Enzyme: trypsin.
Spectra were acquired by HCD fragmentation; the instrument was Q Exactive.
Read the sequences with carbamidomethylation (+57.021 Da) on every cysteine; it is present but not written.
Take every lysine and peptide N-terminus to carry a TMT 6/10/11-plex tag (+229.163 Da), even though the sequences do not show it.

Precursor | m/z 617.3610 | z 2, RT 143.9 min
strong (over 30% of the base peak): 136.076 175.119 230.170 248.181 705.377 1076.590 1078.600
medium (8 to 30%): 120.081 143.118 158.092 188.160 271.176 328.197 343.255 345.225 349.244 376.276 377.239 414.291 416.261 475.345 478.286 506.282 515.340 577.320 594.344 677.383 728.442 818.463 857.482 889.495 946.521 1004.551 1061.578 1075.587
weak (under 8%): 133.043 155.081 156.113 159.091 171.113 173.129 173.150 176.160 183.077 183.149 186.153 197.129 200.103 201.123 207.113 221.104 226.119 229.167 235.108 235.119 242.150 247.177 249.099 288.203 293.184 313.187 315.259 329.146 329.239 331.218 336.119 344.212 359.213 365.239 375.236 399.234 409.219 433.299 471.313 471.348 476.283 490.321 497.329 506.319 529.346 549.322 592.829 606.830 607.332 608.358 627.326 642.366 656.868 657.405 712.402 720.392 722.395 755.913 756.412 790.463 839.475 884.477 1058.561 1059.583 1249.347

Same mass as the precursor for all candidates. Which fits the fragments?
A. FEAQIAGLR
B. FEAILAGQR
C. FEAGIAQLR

Result: A, FEAQIAGLR.

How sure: very high
Labelled peaks:
| m/z | ion |
|---|---|
| 230.170 | cleaved tag |
| 705.377 | b4 |
| 175.119 | y1 |
| 506.282 | b2 |
| 577.320 | b3 |
| 728.442 | y7 |
| 120.081 | imm. F |
| 158.092 | y1-NH3 |
| 946.521 | b7 |
| 857.482 | y8 |
| 818.463 | b5 |
| 377.239 | b1 |
| 889.495 | b6 |
| 677.383 | a4 |
| 271.176 | y2-NH3 |
| 349.244 | a1 |
| 416.261 | y4 |
| 328.197 | y3-NH3 |
| 478.286 | a2 |
| 345.225 | y3 |
| 329.146 | internal-EAQ |
| 399.234 | y4-NH3 |
| 657.405 | y6 |
| 242.150 | internal-IAG |
| 288.203 | y2 |
| 608.358 | prec-H2O^2 |
| 529.346 | y5 |
| 549.322 | a3 |
| 839.475 | y8-H2O |
| 790.463 | a5 |
| 313.187 | internal-AQI |